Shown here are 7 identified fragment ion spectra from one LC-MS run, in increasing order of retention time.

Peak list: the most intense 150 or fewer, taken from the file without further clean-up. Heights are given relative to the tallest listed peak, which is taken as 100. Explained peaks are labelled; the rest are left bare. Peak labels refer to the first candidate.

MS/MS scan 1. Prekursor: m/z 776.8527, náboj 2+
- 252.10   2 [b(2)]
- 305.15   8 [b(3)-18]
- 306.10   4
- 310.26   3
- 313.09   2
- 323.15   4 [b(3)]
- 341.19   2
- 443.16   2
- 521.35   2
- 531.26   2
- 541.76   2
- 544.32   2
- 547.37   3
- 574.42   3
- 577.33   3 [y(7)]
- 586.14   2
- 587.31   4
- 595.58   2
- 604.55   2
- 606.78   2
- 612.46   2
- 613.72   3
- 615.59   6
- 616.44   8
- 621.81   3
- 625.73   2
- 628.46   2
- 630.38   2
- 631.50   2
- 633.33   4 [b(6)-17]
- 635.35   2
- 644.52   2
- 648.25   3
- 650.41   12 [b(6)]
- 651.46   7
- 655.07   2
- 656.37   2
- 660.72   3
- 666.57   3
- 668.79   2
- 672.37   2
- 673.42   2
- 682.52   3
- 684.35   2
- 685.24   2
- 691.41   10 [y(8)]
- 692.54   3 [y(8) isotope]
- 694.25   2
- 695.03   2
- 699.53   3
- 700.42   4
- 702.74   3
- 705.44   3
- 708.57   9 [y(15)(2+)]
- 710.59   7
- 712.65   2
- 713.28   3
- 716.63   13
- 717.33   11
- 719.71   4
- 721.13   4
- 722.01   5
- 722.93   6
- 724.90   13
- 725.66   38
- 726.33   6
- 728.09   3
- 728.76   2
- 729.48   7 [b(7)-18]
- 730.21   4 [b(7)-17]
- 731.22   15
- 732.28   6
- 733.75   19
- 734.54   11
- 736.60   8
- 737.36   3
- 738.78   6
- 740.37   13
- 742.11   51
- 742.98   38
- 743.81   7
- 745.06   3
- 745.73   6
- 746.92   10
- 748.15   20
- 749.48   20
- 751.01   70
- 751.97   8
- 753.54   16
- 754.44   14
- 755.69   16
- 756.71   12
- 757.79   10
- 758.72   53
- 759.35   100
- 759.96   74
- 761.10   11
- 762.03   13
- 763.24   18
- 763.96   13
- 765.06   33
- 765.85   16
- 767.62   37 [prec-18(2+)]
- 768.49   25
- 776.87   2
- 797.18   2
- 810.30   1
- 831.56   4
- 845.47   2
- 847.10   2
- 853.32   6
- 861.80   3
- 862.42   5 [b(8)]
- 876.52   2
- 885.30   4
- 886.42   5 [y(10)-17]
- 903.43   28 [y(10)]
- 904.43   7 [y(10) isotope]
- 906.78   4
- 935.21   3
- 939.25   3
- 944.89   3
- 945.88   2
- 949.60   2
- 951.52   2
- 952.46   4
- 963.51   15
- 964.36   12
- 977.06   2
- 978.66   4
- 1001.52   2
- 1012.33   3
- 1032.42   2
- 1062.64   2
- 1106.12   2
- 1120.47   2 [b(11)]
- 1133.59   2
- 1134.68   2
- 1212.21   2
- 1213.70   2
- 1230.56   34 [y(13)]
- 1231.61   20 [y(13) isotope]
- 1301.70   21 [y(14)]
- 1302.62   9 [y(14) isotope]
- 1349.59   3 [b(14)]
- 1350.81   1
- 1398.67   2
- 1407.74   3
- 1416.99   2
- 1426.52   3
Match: HNAPTEPDNSGSAAGK, confident
Mods: none
Calculated monoisotopic mass: 1551.6914 Da
Mass error: -0.3 ppm

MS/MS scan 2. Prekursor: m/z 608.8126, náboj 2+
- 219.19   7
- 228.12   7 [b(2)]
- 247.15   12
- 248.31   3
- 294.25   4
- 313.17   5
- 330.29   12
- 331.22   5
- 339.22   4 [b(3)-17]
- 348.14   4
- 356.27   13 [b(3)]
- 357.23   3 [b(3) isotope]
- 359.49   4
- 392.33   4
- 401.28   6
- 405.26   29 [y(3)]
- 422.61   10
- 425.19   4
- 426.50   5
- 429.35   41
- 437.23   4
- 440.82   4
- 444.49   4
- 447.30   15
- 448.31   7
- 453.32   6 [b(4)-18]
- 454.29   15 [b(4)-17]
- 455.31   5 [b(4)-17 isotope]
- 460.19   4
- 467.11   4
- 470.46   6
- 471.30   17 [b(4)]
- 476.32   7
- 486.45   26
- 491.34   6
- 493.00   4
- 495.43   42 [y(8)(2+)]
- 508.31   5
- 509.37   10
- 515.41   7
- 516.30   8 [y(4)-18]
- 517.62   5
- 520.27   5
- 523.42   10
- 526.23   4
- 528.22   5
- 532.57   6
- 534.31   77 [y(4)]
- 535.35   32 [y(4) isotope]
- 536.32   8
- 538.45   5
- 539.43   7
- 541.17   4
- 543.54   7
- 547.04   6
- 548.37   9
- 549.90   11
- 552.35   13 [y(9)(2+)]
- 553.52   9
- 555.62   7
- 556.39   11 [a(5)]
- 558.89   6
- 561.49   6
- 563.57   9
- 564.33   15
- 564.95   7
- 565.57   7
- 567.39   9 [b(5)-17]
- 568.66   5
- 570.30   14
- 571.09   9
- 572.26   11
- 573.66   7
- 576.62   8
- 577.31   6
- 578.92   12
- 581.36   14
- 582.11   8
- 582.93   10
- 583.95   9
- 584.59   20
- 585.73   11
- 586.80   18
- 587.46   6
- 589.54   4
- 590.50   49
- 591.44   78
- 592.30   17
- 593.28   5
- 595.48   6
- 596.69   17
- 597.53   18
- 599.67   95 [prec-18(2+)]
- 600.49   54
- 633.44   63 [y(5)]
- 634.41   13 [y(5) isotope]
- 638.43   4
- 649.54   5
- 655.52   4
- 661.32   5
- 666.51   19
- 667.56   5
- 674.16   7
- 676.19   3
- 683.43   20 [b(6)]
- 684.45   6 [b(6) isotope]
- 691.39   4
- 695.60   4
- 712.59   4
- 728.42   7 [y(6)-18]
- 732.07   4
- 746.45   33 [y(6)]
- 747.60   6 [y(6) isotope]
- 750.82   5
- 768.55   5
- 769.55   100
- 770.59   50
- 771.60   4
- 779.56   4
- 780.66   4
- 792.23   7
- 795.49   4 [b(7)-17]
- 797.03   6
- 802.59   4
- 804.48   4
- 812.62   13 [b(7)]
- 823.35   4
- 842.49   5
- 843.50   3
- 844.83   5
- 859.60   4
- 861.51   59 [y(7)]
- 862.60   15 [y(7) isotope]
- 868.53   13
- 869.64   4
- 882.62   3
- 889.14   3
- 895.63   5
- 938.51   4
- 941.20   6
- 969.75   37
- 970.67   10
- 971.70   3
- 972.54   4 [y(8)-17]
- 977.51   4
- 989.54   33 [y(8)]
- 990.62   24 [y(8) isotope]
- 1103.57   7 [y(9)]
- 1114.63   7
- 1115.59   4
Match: LNQDLVETER, confident
Mods: none
Calculated monoisotopic mass: 1215.6095 Da
Mass error: +0.9 ppm

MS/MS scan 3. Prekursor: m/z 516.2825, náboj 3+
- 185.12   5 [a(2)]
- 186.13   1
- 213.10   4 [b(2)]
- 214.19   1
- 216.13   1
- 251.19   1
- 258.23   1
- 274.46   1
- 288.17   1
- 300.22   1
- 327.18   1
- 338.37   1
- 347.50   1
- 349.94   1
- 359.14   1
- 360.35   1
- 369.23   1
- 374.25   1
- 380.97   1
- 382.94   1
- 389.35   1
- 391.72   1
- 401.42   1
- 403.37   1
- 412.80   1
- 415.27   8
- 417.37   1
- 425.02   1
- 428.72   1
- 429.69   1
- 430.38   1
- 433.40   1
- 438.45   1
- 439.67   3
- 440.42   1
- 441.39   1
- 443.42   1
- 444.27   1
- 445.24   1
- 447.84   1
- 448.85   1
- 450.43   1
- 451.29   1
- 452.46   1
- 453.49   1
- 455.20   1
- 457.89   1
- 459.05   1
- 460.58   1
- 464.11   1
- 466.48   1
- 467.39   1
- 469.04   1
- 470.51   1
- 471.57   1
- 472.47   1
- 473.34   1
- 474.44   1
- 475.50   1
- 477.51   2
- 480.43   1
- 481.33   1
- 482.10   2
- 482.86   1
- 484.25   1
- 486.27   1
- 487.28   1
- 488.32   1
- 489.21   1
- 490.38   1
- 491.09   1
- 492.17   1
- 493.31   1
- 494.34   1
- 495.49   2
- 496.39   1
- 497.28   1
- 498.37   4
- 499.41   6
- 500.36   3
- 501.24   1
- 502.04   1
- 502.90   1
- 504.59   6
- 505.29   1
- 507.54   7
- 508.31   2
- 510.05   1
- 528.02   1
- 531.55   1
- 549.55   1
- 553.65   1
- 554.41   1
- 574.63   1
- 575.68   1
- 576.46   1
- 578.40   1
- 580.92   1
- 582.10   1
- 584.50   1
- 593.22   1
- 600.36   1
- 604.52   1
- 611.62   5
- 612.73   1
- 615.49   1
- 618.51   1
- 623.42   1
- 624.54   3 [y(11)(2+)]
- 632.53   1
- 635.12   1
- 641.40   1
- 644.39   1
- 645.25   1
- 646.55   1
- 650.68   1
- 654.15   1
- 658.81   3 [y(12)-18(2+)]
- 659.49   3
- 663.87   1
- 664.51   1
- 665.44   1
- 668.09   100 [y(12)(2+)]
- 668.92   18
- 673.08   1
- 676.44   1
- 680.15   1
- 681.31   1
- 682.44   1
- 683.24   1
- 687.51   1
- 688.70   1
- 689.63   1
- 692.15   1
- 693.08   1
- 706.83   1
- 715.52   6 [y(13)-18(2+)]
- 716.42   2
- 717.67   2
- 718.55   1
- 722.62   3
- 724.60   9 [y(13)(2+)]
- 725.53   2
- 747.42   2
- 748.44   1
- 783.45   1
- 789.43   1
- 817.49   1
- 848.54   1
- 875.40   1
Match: VLSSVNVTEDEKVK, fairly confident
Mods: none
Calculated monoisotopic mass: 1545.8250 Da
Mass error: +0.4 ppm

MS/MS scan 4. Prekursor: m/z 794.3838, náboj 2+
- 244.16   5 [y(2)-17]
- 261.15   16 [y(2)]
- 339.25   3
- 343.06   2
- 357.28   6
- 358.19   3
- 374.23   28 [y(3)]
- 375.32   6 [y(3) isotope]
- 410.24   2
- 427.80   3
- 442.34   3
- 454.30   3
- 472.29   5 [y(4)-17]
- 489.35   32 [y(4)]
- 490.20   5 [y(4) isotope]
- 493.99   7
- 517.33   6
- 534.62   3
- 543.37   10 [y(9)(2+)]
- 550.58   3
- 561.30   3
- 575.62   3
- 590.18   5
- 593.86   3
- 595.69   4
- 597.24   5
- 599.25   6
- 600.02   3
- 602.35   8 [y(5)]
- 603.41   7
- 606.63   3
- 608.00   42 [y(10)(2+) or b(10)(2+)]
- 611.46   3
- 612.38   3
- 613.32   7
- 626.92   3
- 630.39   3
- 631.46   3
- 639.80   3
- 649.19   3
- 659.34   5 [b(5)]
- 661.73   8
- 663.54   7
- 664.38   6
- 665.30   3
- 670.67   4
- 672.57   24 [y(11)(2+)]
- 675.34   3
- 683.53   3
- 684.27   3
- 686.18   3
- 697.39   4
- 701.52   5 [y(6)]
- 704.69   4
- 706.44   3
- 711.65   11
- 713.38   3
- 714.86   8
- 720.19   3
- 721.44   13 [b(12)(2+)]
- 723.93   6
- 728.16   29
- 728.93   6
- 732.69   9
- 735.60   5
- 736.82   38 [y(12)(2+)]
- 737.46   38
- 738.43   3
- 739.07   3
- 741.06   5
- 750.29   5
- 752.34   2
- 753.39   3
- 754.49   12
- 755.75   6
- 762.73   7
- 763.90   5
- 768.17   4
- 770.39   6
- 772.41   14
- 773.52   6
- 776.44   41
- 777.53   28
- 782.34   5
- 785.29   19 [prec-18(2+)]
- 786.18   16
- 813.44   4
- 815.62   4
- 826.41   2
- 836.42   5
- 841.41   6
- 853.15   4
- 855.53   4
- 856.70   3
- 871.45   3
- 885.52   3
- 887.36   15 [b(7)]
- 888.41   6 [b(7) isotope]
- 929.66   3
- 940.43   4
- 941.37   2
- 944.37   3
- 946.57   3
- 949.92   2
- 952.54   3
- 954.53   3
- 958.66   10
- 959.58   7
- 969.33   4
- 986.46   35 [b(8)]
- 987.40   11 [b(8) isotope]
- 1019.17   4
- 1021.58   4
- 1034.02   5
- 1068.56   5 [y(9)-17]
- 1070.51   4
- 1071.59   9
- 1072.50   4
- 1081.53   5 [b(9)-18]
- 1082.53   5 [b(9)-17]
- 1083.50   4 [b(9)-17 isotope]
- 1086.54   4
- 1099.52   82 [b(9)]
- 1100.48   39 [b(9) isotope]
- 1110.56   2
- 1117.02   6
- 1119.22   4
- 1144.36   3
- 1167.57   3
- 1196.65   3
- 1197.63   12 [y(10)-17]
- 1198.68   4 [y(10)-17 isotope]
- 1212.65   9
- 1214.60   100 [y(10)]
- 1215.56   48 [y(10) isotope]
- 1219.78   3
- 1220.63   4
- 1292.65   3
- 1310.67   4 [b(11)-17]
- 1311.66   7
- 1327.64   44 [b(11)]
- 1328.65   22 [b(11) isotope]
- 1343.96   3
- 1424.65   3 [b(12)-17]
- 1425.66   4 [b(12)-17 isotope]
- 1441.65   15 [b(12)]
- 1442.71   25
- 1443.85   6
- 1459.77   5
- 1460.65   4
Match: DEEERNNVIDINK, confident
Mods: none
Calculated monoisotopic mass: 1586.7536 Da
Mass error: -0.4 ppm

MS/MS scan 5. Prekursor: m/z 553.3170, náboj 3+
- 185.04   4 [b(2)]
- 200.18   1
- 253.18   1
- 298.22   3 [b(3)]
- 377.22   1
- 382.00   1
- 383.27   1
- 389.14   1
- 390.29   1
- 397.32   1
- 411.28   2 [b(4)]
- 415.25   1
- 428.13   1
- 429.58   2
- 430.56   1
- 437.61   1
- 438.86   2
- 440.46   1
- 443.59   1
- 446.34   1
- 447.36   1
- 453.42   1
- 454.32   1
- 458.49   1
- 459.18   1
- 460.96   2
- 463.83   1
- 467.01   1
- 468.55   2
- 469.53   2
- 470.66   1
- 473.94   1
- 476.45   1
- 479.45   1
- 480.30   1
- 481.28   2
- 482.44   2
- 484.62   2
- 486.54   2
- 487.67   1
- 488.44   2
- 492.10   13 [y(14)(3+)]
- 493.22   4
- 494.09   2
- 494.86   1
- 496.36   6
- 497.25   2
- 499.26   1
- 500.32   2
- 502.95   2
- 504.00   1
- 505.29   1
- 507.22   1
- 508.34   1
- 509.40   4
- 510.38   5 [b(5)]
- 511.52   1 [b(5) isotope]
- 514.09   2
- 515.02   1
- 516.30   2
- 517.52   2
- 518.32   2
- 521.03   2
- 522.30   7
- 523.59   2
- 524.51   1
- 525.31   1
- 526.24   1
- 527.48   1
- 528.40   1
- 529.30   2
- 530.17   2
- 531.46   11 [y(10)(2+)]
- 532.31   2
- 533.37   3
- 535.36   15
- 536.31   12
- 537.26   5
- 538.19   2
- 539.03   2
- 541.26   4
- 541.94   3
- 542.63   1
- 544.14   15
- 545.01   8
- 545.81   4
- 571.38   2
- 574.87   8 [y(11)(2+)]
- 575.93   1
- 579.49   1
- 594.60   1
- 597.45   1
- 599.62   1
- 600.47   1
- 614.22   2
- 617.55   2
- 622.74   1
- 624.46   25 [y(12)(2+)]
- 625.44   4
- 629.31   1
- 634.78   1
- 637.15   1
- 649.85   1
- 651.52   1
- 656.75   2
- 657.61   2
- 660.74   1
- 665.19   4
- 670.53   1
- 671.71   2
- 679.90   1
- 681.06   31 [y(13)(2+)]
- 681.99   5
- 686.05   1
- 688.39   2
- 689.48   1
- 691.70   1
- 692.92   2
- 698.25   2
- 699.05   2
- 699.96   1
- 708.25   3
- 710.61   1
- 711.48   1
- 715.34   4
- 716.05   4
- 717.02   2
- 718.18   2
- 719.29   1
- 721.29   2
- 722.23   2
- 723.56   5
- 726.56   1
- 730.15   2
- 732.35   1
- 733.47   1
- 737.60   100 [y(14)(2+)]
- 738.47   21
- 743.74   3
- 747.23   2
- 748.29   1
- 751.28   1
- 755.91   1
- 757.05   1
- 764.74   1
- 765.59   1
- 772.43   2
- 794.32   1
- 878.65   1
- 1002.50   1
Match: AILIVSGLEGDSKEVK, fairly confident
Mods: none
Calculated monoisotopic mass: 1656.9298 Da
Mass error: -0.4 ppm

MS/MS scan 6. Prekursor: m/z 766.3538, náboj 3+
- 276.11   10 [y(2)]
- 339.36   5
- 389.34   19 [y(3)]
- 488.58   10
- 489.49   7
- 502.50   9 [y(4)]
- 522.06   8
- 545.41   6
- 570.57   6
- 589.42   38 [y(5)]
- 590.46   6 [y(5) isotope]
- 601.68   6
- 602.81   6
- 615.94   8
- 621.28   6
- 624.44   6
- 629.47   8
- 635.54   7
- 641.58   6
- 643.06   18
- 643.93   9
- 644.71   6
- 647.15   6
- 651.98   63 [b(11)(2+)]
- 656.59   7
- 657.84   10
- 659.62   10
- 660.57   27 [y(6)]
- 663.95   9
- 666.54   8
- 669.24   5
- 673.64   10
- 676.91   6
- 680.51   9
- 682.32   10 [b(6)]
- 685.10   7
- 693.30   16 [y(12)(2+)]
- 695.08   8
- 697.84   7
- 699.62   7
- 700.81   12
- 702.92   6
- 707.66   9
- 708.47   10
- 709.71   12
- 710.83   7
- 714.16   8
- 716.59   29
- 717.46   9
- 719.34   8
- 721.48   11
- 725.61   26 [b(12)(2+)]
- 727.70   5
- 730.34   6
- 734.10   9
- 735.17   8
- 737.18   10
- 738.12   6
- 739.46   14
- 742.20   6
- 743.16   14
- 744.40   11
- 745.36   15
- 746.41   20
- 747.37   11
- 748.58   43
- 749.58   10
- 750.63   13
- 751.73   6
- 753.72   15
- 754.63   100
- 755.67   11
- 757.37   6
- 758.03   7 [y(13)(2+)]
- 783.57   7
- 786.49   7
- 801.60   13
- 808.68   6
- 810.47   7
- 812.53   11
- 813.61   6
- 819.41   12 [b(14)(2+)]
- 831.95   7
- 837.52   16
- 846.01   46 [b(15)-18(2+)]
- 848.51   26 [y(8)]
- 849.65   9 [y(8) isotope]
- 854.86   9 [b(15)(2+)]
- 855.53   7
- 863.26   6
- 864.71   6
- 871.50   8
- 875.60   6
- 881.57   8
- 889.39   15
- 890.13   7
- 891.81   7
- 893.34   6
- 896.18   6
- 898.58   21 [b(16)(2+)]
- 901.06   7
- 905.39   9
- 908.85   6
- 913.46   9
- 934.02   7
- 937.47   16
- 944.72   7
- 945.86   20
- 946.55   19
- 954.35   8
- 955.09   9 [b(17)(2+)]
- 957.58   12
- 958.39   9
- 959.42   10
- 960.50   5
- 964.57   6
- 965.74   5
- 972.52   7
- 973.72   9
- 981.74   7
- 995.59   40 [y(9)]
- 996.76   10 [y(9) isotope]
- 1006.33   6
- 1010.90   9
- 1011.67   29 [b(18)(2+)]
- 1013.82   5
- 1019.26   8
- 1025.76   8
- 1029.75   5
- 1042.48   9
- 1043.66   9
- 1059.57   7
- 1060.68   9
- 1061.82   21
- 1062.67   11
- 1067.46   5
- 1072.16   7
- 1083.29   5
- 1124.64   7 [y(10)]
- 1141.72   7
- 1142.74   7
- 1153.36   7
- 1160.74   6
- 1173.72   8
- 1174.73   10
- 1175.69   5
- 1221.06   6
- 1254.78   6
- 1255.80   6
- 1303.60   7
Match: VM(ox)SFSNTEM(ox)NEFSTASLITR, confident
Mods: oxidation on M2 and oxidation on M9
Calculated monoisotopic mass: 2296.0351 Da
Mass error: +1.9 ppm

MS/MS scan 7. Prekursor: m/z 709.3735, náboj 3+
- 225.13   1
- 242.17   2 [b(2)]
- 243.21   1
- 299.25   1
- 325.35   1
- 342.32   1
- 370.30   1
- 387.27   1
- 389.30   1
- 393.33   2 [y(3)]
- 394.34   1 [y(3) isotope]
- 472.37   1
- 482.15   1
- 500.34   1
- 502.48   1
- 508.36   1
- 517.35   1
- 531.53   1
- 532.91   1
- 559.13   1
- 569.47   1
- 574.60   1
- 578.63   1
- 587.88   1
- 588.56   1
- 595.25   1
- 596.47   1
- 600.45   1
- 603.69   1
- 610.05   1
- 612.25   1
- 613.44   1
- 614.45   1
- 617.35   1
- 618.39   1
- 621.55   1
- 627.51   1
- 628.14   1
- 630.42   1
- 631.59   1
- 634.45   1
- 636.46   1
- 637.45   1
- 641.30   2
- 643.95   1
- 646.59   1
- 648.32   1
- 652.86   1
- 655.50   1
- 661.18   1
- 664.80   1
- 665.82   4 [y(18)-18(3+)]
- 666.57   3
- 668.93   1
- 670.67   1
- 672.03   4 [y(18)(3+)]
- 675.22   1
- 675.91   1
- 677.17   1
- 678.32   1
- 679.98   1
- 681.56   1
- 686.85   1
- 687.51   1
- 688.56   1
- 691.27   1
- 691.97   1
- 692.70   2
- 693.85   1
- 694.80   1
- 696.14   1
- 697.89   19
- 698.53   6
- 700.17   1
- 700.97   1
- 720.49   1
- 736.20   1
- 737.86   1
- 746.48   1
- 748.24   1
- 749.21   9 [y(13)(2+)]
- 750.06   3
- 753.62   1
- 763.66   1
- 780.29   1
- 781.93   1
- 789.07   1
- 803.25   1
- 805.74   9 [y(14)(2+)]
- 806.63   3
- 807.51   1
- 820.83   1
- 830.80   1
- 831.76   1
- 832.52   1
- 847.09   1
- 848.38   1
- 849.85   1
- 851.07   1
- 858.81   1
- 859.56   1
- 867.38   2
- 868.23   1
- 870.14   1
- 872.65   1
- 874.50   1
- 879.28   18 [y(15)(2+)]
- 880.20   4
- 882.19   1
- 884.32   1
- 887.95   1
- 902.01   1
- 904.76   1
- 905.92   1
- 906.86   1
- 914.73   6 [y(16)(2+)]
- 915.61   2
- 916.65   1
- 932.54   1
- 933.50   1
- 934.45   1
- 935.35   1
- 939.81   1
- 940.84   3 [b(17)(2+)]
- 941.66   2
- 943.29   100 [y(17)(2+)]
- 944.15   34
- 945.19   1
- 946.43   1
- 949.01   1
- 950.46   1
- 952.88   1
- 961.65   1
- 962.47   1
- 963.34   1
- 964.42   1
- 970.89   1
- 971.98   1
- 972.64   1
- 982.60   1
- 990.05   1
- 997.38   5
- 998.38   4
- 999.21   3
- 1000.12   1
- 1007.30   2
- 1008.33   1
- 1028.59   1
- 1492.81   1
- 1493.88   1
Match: LQGAFISESESEKVIDFVK, confident
Mods: none
Calculated monoisotopic mass: 2125.0943 Da
Mass error: +2.1 ppm

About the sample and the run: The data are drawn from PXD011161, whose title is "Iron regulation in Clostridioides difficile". Organism of origin: Clostridioides difficile 050-P50-2011. The study examines how Clostridioides difficile adapts to iron limitation and what role the ferric uptake regulator Fur plays, using transcriptomics, proteomics and metabolomics. Wild type and a fur mutant were grown in minimal medium with low (0.2 µM) or high (15 µM) iron and harvested in exponential phase. Conditions of this sample: material: cells (cytoplasmic proteome); genotype: wild type; treatment: low iron; dose: 0.2 µM iron; time: exponential growth phase; medium: Clostridium difficile minimal medium (CDMM). The peptides result from digestion with trypsin. The measurements used LTQ Orbitrap Elite as the mass spectrometer and CID for fragmentation. Fragment tolerance: 0.5 m/z.